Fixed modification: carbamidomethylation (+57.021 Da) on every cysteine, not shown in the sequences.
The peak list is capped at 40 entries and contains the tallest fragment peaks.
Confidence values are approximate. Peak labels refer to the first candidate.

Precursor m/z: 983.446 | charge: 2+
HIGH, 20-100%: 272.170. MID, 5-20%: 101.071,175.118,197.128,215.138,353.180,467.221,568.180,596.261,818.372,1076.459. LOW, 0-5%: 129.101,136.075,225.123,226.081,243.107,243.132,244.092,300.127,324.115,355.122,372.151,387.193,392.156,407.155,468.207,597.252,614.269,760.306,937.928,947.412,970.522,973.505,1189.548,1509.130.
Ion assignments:
- imm Q, 101.071
- imm Y, 136.075
- y1, 175.118
- a2, 215.138
- b2-H2O, 225.123
- internal-NE-H2O, 226.081
- internal-QN, 243.107
- b2, 243.132
- internal-NE, 244.092
- y2, 272.170
- b3-H2O, 353.180
- internal-QNE, 372.151
- y3, 387.193
- internal-NEY, 407.155
- b4-H2O, 467.221
- b4-NH3, 468.207
- b5-H2O, 596.261
- b5-NH3, 597.252
- b5, 614.269
- b6-NH3, 760.306
- y8, 818.372
- y9, 947.412
- y10, 1076.459
- y11, 1189.548
Best hit: ELQNEYLEEGMSGVDPR
Certainty: 99%
Other possibilities: nothing close
Modifications: none
Molecular formula: C82H128N22O32S
Cleavages seen: 9 of 16
Neutral mass: 1964.877 Da

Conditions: For digestion, trypsin was used. Spectra from Q Exactive. Peaks come from MaxQuant's processed lists, in which most multiply charged fragments are given as 1+.